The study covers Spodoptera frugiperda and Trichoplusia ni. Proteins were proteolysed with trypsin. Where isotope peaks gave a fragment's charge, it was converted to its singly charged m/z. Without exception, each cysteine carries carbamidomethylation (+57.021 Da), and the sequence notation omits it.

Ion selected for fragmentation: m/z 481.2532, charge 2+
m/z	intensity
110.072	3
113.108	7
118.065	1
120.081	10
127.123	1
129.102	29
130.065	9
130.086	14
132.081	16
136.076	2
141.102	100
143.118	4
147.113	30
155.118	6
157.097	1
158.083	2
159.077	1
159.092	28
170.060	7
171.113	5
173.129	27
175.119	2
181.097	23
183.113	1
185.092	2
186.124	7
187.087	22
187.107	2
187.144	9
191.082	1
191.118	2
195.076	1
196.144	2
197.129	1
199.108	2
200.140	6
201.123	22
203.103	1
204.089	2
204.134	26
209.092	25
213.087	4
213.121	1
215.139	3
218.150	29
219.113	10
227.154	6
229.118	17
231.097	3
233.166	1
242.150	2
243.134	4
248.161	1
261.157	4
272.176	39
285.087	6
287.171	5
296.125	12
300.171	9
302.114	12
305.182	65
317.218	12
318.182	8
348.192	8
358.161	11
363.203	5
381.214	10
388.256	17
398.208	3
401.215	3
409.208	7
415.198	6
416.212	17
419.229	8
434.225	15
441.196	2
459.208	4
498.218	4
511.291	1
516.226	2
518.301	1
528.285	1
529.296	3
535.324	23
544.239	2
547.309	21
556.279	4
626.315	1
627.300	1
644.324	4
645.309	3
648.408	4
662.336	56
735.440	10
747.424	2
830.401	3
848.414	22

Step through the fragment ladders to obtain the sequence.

From precursor m/z 481.2532 and charge 2+, the neutral mass comes to 960.492 Da.

The y ions, taken from the C-terminus, build up from water plus a proton (19.018):
y1 147.113: +128.095 = K
y2 204.134: +57.021 = G
y3 305.182: +101.048 = T
y4 434.225: +129.043 = E
y5 547.309: +113.084 = L/I
y6 662.336: +115.027 = D
y7 848.414: +186.078 = W
How far from the last y ion to MH+? 113.09 = L/I

The b ions, taken from the N-terminus, build up from a proton (1.007):
b2 300.171: +299.164 = a gap that fits L/I + W (order open)
b3 415.198: +115.027 = D
b4 528.285: +113.087 = L/I

Spectrum assigned to LWDLETGK (calc. 960.492 Da). The masses do not tell L from I, so that choice is not read from the ladders.

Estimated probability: 0.99
Peak assignments: [(129.102, "y1-H2O"), (130.086, "y1-NH3"), (147.113, "y1"), (159.092, "immonium W"), (186.124, "y2-H2O"), (187.107, "y2-NH3"), (204.134, "y2"), (272.176, "a2"), (287.171, "y3-H2O"), (300.171, "b2"), (305.182, "y3"), (358.161, "int DLE"), (415.198, "b3"), (416.212, "y4-H2O"), (434.225, "y4"), (459.208, "int DLET"), (528.285, "b4"), (529.296, "y5-H2O"), (544.239, "int WDLE"), (547.309, "y5"), (644.324, "y6-H2O"), (645.309, "y6-NH3"), (662.336, "y6"), (830.401, "y7-H2O"), (848.414, "y7")]